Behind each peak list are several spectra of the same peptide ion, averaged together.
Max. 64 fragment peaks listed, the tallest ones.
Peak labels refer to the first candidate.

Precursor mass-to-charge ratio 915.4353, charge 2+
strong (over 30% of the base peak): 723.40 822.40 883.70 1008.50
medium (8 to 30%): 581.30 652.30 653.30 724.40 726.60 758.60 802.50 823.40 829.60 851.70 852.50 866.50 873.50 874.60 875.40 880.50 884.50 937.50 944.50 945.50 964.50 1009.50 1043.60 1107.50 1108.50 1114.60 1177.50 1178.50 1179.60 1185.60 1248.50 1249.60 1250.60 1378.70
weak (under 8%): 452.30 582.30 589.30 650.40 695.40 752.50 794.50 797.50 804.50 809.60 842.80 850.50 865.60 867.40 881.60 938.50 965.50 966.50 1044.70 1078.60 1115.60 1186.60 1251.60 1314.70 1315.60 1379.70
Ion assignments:
582.30,y4
653.30,y5
752.50,y6
866.50,y7
937.50,y8
1008.50,y9
1107.50,y10
1178.50,y11
1249.60,y12
1378.70,y13
758.60,y14++
829.60,y16++
452.30,b5
581.30,b6
652.30,b7
723.40,b8
822.40,b9
964.50,b11
1078.60,b12
1177.50,b13
1248.50,b14
804.50,b9-H2O
695.40,a8
724.40,b8 iso1
823.40,b9 iso1
867.40,y7 iso1
938.50,y8 iso1
965.50,b11 iso1
1009.50,y9 iso1
1108.50,y10 iso1
1179.60,y11 iso1
1250.60,y12 iso1
1379.70,y13 iso1
Putative peptide: GDAAHEAAVAANVAM(+15.99)LM(+15.99)R
Match confidence: confident
Formula: C74H124N24O26S2; Theoretical neutral mass: 1828.8560 Da; Intensity explained: 52%; Cleavages seen: 12 of 17; Source protein: Bifunctional protein TrpGD (trpGD, P00904); Location: 480-497; Stretches of unproven order: G1-D2, M15-R18

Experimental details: Source organism: Escherichia coli. Fragmentation type: CID. MS2 resolution: low (0.5 m/z tolerance).